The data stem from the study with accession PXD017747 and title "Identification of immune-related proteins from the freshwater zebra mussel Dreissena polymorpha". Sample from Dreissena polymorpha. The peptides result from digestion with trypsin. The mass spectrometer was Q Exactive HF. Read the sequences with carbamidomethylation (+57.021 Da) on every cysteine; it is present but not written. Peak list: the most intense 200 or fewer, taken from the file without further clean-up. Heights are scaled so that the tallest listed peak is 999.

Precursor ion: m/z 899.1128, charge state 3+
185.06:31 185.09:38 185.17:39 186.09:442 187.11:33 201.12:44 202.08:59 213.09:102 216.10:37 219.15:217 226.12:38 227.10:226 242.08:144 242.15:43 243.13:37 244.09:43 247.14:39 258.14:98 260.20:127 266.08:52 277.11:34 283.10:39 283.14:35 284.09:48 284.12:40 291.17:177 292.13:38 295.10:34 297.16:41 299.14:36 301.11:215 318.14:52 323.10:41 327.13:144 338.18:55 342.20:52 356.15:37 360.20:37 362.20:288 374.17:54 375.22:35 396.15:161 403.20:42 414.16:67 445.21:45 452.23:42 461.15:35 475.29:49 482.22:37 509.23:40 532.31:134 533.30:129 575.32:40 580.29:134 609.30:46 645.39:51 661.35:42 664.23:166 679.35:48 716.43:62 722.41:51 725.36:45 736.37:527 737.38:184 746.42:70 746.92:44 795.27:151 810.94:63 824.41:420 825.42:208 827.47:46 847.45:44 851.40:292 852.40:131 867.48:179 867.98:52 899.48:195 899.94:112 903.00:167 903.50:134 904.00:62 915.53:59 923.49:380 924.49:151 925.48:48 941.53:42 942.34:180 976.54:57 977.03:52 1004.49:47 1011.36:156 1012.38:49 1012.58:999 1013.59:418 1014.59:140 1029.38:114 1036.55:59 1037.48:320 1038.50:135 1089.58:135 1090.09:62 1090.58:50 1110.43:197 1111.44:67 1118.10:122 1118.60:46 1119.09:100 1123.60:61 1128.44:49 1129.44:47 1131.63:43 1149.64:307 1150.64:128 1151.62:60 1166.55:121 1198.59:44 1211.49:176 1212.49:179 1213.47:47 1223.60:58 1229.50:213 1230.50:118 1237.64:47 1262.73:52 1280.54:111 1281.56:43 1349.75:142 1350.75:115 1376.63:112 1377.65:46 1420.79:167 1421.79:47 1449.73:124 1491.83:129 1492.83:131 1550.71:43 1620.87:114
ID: NADCGPEFALEAASLHPAQALGIAGSK
Reliability: 99%
Modified residues: only the fixed ones
Chemical formula: C116H183N33O39S
Monoisotopic mass: 2694.3072 Da
Precursor mass error: +3.5 ppm
Share of listed intensity explained: 42%
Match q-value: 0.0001
Precursor neutral mass: 2694.317 Da
Stretches of unproven order: N1-A2, P6-E7, A18-Q19, G25-K27
Assignments: 291.17 (y3) | 362.20 (y4) | 475.29 (y5) | 532.31 (y6) | 645.39 (y7) | 716.43 (y8) | 915.53 (y10) | 1012.58 (y11) | 1149.64 (y12) | 575.32 (y12^2+) | 1262.73 (y13) | 1349.75 (y14) | 1420.79 (y15) | 1491.83 (y16) | 746.42 (y16^2+) | 1620.87 (y17) | 810.94 (y17^2+) | 867.48 (y18^2+) | 903.00 (y19^2+) | 976.54 (y20^2+) | 1089.58 (y22^2+) | 1118.10 (y23^2+) | 186.09 (b2) | 301.11 (b3) | 461.15 (b4) | 258.14 (y6-NH3^2+) | 827.47 (y9-NH3) | 1131.63 (y12-H2O) | 283.10 (b3-H2O) | 284.09 (b3-NH3) | 216.10 (internal-AGS) | 242.15 (internal-ALG) | 284.12 (internal-GPE) | 297.16 (internal-PAQ) | 338.18 (internal-SLH) | 374.17 (internal-PEF) | 445.21 (internal-PEFA) | 746.92 (y16^2+ isotope) | 867.98 (y18^2+ isotope) | 903.50 (y19^2+ isotope) | 904.00 (y19^2+ 2nd isotope) | 977.03 (y20^2+ isotope) | 1013.59 (y11 isotope) | 1014.59 (y11 2nd isotope) | 1090.09 (y22^2+ isotope) | 1090.58 (y22^2+ 2nd isotope) | 1118.60 (y23^2+ isotope) | 1119.09 (y23^2+ 2nd isotope) | 1150.64 (y12 isotope) | 1350.75 (y14 isotope) | 1421.79 (y15 isotope) | 1492.83 (y16 isotope)